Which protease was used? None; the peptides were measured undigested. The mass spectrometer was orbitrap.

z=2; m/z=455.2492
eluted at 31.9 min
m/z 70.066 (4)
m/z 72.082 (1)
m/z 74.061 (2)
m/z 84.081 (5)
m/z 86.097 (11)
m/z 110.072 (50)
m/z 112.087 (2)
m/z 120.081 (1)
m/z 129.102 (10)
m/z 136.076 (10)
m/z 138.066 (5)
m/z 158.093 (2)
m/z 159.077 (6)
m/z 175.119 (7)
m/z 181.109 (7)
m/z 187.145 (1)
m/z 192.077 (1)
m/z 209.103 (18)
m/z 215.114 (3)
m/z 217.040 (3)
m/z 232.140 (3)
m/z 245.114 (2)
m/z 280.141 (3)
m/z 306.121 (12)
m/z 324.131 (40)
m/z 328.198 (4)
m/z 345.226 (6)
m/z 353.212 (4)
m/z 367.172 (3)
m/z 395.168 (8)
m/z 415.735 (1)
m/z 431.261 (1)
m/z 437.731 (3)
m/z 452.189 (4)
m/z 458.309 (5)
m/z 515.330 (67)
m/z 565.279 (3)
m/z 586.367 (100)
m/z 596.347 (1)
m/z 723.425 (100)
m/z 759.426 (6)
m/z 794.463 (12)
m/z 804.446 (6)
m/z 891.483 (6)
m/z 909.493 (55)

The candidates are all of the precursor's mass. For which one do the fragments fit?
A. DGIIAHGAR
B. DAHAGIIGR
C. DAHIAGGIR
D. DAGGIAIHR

Candidate B. A count of matched b and y ions gives 2 for A, 12 for B, 7 for C and 3 for D.

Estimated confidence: very strong
Annotated peaks: 586.367 (y6+), 723.425 (y7+), 515.330 (y5+), 909.493 (p+), 110.072 (immonium H), 324.131 (b3+), 209.103 (internal AH), 794.463 (y8+), 306.121 (b3-H2O+), 86.097 (immonium L/I), 395.168 (b4+), 181.109 (internal AH-CO), 175.119 (y1+), 345.226 (y3+), 159.077 (a2+), 458.309 (y4+), 328.198 (y3-NH3+), 452.189 (b5+), 280.141 (internal AHA), 565.279 (b6+), 215.114 (y2-NH3+), 232.140 (y2+), 367.172 (a4+), 158.093 (y1-NH3+), 112.087 (immonium R-NH3)